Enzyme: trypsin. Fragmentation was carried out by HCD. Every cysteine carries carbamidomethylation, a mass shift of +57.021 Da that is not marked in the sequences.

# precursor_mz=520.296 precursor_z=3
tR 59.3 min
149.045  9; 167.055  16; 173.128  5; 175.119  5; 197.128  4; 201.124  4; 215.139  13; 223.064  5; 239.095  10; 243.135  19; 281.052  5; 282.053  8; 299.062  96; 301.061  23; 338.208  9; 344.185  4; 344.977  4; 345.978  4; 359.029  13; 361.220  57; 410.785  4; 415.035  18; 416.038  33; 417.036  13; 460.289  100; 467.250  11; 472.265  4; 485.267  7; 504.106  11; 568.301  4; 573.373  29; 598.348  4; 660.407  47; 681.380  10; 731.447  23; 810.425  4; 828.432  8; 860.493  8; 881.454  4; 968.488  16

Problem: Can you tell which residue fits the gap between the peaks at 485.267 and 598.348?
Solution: Peak-to-peak difference 113.081; matches leucine or isoleucine (L/I), residue mass 113.084.

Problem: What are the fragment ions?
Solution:
- 175.119: y1
- 361.220: y3
- 460.289: y4
- 573.373: y5
- 660.407: y6
- 731.447: y7
- 860.493: y8
- 243.135: b2
- 485.267: b4
- 598.348: b5
- 828.432: b7
- 472.265: y9-H2O^2
- 338.208: b3-H2O
- 467.250: b4-H2O
- 681.380: b6-H2O
- 810.425: b7-H2O
- 881.454: b8-H2O
- 968.488: b9-H2O
- 215.139: a2
- 173.128: internal SL-CO
- 201.124: internal SL
- 344.185: internal ELT

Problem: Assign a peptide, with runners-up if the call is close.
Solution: ELIELTEASLVSVR
Confidence: very high
Other candidates: -

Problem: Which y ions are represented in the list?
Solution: y1, y3, y4, y5, y6, y7 and y8.

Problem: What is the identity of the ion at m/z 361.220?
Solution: m/z 361.220 = y3; the last 3 residues (SVR), charge 1+.